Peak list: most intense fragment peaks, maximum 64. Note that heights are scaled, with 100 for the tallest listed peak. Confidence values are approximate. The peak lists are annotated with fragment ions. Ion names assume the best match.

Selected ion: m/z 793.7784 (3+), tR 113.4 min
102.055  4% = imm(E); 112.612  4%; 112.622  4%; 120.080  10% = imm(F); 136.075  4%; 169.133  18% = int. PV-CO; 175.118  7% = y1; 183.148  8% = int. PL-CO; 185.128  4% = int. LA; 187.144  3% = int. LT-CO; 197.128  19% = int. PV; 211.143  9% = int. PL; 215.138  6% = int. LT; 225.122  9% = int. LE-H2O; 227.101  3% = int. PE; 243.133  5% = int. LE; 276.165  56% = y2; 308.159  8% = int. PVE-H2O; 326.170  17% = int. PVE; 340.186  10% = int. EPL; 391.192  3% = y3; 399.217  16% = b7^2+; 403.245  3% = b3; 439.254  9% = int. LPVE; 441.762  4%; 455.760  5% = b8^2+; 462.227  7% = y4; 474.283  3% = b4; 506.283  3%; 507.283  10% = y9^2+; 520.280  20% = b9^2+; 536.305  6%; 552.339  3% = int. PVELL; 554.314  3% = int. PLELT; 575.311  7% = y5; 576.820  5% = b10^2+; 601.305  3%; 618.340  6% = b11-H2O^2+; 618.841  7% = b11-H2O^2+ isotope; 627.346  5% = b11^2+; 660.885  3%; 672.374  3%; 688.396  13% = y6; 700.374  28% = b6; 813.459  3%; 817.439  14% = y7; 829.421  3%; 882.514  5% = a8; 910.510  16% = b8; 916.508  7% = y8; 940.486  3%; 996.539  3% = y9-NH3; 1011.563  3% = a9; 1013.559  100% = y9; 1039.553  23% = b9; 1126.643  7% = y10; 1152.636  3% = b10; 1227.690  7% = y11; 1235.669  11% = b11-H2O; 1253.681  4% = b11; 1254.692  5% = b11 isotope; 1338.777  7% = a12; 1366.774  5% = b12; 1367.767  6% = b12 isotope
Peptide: VFRAPEPLELTLPVELLADTR
Assignment confidence: firm, 99%
Could also be: -
Modifications: none; Molecular formula: C109H179N27O32; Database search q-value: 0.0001; From protein: BPI fold-containing family B member 2 (BPIFB2, Q8N4F0); Taxon: Homo sapiens; Residues whose order the peaks leave open: V1-R3, P5-E6

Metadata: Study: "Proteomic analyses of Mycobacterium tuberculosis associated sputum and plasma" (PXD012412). The study's record names Mycobacterium tuberculosis and Homo sapiens. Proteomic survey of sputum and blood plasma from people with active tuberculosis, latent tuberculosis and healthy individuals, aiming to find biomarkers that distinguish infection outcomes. Experimental condition: extract: FASP tryptic digest. Cleaved with trypsin. Acquisition: HCD on Q Exactive.